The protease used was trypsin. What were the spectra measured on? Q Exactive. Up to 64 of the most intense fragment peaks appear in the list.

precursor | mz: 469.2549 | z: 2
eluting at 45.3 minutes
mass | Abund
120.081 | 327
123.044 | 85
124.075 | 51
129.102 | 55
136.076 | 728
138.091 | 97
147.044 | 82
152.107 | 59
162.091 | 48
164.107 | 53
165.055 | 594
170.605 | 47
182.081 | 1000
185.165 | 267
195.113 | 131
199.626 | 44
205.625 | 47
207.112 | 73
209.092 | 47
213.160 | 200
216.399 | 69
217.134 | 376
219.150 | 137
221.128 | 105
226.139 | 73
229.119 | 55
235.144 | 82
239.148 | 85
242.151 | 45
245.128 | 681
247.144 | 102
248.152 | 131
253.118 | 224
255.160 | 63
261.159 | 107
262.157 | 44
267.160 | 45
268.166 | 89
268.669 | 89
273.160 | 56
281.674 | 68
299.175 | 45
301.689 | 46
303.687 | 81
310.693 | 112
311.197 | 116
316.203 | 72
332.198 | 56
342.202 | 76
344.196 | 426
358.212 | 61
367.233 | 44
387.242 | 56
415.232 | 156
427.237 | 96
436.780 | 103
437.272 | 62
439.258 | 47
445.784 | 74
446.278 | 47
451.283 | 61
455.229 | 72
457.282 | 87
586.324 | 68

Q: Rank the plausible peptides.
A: IVEPFVAY 0.99

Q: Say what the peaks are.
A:
  120.081 immonium F
  136.076 immonium Y
  182.081 y1
  185.165 a2
  213.160 b2
  253.118 y2
  342.202 b3
  344.196 int. PFV
  415.232 int. PFVA
  439.258 b4
  586.324 b5

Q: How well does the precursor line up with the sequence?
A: Computed m/z 469.2551, giving -0.5 ppm error.

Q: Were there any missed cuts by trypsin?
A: It has none.

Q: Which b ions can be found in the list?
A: b2, b3, b4 and b5.